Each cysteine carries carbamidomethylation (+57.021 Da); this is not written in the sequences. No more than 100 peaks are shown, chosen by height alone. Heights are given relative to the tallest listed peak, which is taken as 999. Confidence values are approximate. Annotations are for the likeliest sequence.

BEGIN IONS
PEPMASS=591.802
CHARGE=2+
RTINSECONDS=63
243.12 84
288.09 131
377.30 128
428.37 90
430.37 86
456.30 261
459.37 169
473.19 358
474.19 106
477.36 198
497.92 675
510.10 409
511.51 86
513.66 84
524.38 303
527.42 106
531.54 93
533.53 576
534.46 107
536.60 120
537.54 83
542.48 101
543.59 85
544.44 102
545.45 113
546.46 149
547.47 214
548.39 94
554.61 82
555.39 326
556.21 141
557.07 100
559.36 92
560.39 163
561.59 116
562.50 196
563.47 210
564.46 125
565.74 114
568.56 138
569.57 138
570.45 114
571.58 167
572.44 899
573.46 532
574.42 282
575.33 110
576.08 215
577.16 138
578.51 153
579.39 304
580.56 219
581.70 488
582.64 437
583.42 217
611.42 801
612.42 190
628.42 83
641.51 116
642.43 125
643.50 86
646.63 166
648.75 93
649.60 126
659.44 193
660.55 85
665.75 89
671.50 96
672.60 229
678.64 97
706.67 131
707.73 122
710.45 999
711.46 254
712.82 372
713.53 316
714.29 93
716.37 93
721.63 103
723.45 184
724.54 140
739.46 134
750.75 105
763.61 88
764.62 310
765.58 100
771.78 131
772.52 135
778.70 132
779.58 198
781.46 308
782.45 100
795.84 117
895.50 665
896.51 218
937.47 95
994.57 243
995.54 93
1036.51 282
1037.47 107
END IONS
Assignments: 377.30 = y3, 524.38 = y4, 611.42 = y5, 710.45 = y6, 781.46 = y7, 895.50 = y8, 994.57 = y9, 497.92 = y9 2+, 288.09 = b3, 473.19 = b5, 572.44 = b6, 659.44 = b7, 937.47 = b9, 1036.51 = b10, 474.19 = b5 isotope, 612.42 = y5 isotope, 660.55 = b7 isotope, 711.46 = y6 isotope, 782.45 = y7 isotope, 896.51 = y8 isotope, 995.54 = y9 isotope, 1037.47 = b10 isotope
Match: GMVNAVSFMVK
Certainty: confident
Modified residues: none
Theoretical neutral mass: 1181.5937 Da
Intensity explained: 36%
Bonds covered: 9 of 10
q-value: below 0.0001
Order not shown by the fragments: G1-M2

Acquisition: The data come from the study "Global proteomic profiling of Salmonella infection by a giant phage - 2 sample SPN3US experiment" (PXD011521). The sample was digested using trypsin. Instrument of acquisition: LTQ Orbitrap Velos. Low-resolution MS/MS; allow 0.5 m/z on fragment masses.